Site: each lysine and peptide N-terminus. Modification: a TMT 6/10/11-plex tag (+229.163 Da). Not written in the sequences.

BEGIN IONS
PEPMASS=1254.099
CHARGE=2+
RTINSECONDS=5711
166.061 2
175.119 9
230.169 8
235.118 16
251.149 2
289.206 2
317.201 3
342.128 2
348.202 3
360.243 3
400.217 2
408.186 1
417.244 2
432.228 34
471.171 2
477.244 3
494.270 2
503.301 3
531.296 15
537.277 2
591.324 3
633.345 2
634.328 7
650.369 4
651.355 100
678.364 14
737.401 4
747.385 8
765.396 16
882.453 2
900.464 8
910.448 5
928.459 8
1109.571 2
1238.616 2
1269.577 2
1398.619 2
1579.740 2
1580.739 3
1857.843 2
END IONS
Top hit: SDVFSYPEDEMVLDPHLER
Probability: 0.99
Not ruled out: none
Calculated mass: 2506.1889 Da
Ions assigned: 175.119 (y1 +R), 417.244 (y3 +LE), 651.355 (y5 +PH), 1109.571 (y9), 1238.616 (y10 +E), 1579.740 (y13 +PED), 317.201 (b1 +S), 432.228 (b2 +D), 531.296 (b3 +V), 678.364 (b4 +F), 765.396 (b5 +S), 928.459 (b6 +Y), 1269.577 (b9 +PED), 1398.619 (b10 +E), 400.217 (y3-NH3), 537.277 (y4-NH3), 633.345 (y5-H2O), 634.328 (y5-NH3), 747.385 (b5-H2O), 910.448 (b6-H2O), 289.206 (a1), 503.301 (a3), 650.369 (a4), 737.401 (a5), 900.464 (a6), 235.118 (internal PH), 251.149 (internal HL), 342.128 (internal PED), 348.202 (internal PHL), 471.171 (internal PEDE), 477.244 (internal PHLE), 230.169 (whole tag), 1580.739 (y13 13C)

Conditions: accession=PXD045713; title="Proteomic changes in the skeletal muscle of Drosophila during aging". The sample was taken from Drosophila melanogaster. Enzyme: trypsin. The mass spectrometer used was Orbitrap Fusion, with HCD as the fragmentation method.